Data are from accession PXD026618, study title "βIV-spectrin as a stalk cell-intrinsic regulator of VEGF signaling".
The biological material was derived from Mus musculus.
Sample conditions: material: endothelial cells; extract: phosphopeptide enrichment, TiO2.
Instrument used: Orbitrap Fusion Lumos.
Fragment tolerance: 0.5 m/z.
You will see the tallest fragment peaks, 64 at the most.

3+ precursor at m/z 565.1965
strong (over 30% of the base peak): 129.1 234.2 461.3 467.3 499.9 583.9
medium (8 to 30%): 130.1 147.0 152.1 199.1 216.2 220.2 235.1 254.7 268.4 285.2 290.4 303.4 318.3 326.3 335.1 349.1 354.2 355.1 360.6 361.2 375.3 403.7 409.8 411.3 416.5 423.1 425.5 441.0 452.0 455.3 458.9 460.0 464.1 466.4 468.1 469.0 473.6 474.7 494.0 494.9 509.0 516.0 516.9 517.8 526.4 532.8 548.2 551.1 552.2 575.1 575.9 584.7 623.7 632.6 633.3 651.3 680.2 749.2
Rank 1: RKS[Phospho]LS[Phospho]DS[Phospho]ESDDSK
Est. probability: 0.95
Not ruled out: none found
Chemical formula: C56H99N18O36P3
Calculated monoisotopic mass: 1692.5682 Da
Matched intensity: 37%
Backbone bonds with an ion: 7 of 12
Precursor neutral mass: 1692.568 Da
Residues the ladder does not order: R1-K2, S3-S7
Fragment ions:
234.2	y2
467.3	b4-H3PO4
129.1	a1 or y1-H2O
551.1	y5
285.2	b2
749.2	y7-H3PO4 or b6-H3PO4
375.3	b6-H3PO4^2 or y7-H3PO4^2
147.0	y1
349.1	y3
680.2	y6
354.2	b3-H3PO4
552.2	y5 isotope
532.8	p-H3PO4^3
548.2	b4-NH3
458.9	b7-H3PO4^2
464.1	y4